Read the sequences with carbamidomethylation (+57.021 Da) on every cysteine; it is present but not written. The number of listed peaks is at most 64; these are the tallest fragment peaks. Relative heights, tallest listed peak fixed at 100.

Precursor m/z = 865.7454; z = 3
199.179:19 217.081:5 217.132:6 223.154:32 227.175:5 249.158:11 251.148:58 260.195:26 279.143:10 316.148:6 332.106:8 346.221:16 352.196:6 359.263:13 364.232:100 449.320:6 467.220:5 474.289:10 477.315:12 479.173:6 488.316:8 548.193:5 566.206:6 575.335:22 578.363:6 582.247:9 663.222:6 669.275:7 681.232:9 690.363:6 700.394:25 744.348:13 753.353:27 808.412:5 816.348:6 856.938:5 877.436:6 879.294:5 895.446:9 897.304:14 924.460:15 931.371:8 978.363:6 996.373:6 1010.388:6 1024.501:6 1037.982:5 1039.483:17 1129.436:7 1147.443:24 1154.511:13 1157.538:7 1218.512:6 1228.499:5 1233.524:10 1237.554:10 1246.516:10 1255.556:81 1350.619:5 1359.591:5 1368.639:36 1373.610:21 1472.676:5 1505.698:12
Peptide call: YIPFNGLNSDIKEECDPDVITR, low, 60%
Precursor neutral mass: 2594.214 Da
What each peak is:
249.158 a2
488.316 y4
700.394 y6
1037.982 y18++
1233.524 y10

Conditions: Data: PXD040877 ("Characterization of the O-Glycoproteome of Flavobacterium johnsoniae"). Source species: Flavobacterium johnsoniae UW101. Protease for the digest: trypsin. Acquisition was done on Orbitrap Fusion Lumos.